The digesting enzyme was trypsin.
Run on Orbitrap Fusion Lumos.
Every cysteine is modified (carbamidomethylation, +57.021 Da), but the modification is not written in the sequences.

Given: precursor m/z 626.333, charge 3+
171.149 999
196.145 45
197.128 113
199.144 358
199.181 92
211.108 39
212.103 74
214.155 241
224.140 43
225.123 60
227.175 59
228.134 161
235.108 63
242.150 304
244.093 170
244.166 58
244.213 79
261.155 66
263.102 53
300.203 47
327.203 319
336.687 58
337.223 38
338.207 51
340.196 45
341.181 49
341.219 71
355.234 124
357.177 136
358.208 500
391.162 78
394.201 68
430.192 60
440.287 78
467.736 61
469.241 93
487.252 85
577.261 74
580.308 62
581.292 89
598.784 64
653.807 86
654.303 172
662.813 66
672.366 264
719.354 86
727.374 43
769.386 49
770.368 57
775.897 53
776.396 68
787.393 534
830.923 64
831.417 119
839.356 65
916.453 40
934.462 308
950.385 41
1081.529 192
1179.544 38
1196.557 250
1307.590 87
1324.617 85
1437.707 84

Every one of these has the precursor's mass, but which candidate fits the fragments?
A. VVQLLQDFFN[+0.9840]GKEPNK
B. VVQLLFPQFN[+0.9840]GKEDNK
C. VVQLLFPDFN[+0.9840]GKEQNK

A, sequence VVQLLQDFFN[+0.9840]GKEPNK.

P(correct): 99%
Peak assignments: 171.149 [a2+] | 199.144 [b2+] | 199.181 [internal-LL-CO] | 212.103 [internal-PN] | 214.155 [internal-QL-CO] | 227.175 [internal-LL] | 228.134 [internal-VQ] | 235.108 [internal-DF-CO] | 242.150 [internal-QL] | 244.093 [internal-QD] | 261.155 [y2+] | 263.102 [internal-DF] | 327.203 [b3+] | 336.687 [y6++] | 340.196 [y3-H2O+] | 341.181 [y3-NH3+] | 341.219 [internal-VQL] | 355.234 [internal-QLL] | 357.177 [internal-LQD] | 358.208 [y3+] | 391.162 [internal-QDF] | 394.201 [y7++] | 430.192 [internal-N[+0.9840]GKE] | 440.287 [b4+] | 467.736 [y8++] | 469.241 [y4-H2O+] | 487.252 [y4+] | 598.784 [y10++] | 653.807 [y11-H2O++] | 654.303 [y11-NH3++] | 662.813 [y11++] | 672.366 [y6+] | 719.354 [y12++] | 769.386 [y7-H2O+] | 770.368 [y7-NH3+] | 775.897 [y13++] | 776.396 [y13++ isotope] | 787.393 [y7+] | 830.923 [y14-H2O++] | 831.417 [y14-NH3++] | 916.453 [y8-H2O+] | 934.462 [y8+] | 1081.529 [y9+] | 1196.557 [y10+] | 1307.590 [y11-NH3+] | 1324.617 [y11+] | 1437.707 [y12+]